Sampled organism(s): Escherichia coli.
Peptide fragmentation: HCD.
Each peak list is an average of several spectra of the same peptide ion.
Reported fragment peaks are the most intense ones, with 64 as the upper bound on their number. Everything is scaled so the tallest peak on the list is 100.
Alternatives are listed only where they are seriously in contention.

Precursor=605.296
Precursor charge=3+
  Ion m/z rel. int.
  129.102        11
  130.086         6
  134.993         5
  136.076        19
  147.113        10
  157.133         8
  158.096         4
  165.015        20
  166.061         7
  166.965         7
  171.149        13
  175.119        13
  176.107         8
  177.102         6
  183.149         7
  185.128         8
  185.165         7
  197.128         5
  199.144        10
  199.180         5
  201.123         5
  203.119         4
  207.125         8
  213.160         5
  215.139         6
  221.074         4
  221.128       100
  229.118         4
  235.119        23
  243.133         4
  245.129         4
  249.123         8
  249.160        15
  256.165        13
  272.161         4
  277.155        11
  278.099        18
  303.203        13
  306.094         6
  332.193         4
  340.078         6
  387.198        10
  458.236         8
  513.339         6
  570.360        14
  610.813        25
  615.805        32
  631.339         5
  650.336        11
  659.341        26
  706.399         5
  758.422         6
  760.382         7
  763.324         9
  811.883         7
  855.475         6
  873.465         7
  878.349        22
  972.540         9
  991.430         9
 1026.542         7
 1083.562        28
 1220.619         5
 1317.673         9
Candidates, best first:
1) TFC[Dioxidation]IPHGGGGPGMGPIGVK, high
Modifications: dioxidation on C3
Calculated mass: 1812.8651 Da
Backbone bonds with an ion: 11 of 18
Source protein: Glycine dehydrogenase (decarboxylating) (gcvP, P33195)
Protein positions: 709-727
Order not fixed by the main ion series: T1-F2, C3-I4, G12-M13, P15-I16, G17-V18
Peak assignments: y1-H2O (129.102); y1-NH3 (130.086); y1 (147.113); a2 (221.128); b2 (249.123); y3 (303.203); y5 (513.339); y6 (570.360); y14^2 (610.813); y15^2 (659.341); y8 (758.422); y9 (855.475); y12 (1026.542); y13 (1083.562); y14 (1220.619); y15 (1317.673)